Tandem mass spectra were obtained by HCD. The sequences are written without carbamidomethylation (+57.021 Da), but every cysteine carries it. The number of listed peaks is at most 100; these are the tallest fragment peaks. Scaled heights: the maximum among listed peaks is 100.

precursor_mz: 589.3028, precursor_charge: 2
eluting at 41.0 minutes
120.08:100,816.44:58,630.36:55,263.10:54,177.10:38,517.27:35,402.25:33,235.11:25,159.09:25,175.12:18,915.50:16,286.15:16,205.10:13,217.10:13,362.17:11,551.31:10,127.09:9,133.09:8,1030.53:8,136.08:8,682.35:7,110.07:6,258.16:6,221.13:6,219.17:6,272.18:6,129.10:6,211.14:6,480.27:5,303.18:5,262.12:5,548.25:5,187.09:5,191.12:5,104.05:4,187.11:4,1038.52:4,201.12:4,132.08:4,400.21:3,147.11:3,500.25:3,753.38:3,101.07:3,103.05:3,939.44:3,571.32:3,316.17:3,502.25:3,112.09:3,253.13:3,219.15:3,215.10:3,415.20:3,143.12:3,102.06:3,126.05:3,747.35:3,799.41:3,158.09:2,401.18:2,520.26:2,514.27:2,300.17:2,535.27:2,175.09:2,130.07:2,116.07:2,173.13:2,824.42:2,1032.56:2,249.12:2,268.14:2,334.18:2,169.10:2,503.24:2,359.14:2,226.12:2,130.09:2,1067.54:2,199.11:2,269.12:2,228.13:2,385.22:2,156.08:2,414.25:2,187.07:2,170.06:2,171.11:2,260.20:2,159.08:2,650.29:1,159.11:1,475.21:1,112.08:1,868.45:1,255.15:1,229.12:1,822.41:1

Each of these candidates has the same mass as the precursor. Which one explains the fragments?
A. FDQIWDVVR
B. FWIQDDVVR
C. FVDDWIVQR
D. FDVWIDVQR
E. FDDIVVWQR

Selected: D, FDVWIDVQR. The b and y ion matches total 4 for A, 2 for B, 6 for C, 11 for D and 5 for E.

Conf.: secure, 99%
Fragment annotation: 101.07: Q immonium | 112.09: R-NH3 immonium | 120.08: F immonium | 158.09: y1-NH3+ | 159.09: W immonium | 175.12: y1+ | 187.11: internal DV-CO | 201.12: internal ID-CO | 215.10: internal DV | 228.13: internal VQ | 229.12: internal ID | 235.11: a2+ | 263.10: b2+ | 272.18: internal WI-CO | 286.15: y2-NH3+ | 300.17: internal WI | 303.18: y2+ | 334.18: a3+ | 362.17: b3+ | 385.22: y3-NH3+ | 400.21: y6-NH3++ | 401.18: internal DVW | 402.25: y3+ | 415.20: internal WID | 500.25: y4-NH3+ | 514.27: internal DVWI | 517.27: y4+ | 520.26: a4+ | 548.25: b4+ | 630.36: y5+ | 799.41: y6-NH3+ | 816.44: y6+ | 915.50: y7+ | 1030.53: y8+